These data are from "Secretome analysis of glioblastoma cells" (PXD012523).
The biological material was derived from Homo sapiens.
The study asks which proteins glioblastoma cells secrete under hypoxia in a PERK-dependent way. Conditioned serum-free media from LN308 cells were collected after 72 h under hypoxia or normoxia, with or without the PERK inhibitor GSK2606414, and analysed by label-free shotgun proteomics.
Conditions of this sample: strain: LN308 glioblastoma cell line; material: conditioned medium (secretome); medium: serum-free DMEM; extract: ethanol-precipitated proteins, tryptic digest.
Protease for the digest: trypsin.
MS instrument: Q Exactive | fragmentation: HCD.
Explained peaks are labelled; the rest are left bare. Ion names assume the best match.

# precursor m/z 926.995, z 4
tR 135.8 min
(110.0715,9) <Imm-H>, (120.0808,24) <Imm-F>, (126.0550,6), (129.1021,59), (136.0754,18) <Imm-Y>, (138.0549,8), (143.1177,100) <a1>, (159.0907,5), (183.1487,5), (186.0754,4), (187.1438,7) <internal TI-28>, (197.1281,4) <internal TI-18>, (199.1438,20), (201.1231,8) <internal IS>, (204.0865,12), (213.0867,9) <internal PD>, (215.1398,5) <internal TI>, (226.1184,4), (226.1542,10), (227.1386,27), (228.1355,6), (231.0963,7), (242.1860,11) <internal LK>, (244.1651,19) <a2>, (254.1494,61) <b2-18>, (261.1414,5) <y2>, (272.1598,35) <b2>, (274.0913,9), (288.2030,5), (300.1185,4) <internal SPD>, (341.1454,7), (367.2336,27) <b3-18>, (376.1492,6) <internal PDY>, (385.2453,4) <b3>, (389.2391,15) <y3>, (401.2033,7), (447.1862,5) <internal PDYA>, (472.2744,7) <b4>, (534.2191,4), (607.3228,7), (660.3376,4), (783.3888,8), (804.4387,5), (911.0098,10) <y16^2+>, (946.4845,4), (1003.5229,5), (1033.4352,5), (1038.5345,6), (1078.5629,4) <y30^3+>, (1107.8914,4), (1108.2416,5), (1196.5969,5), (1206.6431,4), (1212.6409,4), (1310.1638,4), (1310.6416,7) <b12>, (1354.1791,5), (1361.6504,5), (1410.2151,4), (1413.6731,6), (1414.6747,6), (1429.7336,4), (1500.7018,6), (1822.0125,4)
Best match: [Carbamidomethyl]-LTISPDYAYGATGHPGIIPPHATLVFDVELLKLE
Probability correct: 0.35